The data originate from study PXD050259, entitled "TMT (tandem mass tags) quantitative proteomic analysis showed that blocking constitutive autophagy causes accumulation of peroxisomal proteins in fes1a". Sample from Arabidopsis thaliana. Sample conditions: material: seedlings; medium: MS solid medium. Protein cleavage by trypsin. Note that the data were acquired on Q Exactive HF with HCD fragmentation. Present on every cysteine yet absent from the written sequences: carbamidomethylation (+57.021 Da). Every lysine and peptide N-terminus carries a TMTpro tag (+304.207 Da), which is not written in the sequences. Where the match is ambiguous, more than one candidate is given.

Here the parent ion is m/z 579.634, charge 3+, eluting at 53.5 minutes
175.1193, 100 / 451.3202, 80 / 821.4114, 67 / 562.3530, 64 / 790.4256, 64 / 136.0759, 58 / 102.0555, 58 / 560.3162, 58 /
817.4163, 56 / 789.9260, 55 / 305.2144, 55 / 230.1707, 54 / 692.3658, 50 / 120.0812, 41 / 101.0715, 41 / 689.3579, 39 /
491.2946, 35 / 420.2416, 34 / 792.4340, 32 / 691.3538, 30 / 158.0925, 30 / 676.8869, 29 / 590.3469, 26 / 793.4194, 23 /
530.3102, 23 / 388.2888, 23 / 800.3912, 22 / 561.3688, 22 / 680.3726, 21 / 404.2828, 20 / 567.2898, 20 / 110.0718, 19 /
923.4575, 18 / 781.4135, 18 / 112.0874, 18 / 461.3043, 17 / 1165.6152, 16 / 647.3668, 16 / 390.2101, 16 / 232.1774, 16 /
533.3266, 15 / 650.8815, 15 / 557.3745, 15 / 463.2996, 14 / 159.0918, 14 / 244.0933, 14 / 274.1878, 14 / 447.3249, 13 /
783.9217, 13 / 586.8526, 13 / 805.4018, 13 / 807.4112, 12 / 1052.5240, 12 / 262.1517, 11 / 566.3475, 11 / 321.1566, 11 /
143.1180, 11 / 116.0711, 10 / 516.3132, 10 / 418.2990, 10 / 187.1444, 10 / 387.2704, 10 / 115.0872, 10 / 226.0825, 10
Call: WSNEVQEGIQSR [0.99]
PTMs: only the fixed ones
Monoisotopic mass: 1735.8814 Da
Intensity explained: 40%
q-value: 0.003
Protein match: Coatomer subunit gamma (At4g34450, Q0WW26)
Residues: 179-190
Species: Arabidopsis thaliana
Precursor neutral mass: 1735.880 Da
Labelled peaks: {"immonium Q": 101.0715, "immonium E": 102.0555, "immonium R-NH3": 112.0874, "y1-NH3": 158.0925, "immonium W": 159.0918, "y1": 175.1193, "y2": 262.1517, "cleaved tag": 305.2144, "y3": 390.2101, "a1": 463.2996, "b1": 491.2946, "y5": 560.3162, "y6": 689.3579, "b3": 692.3658, "a4": 793.4194, "y7-NH3": 800.3912, "y7": 817.4163, "b4": 821.4114}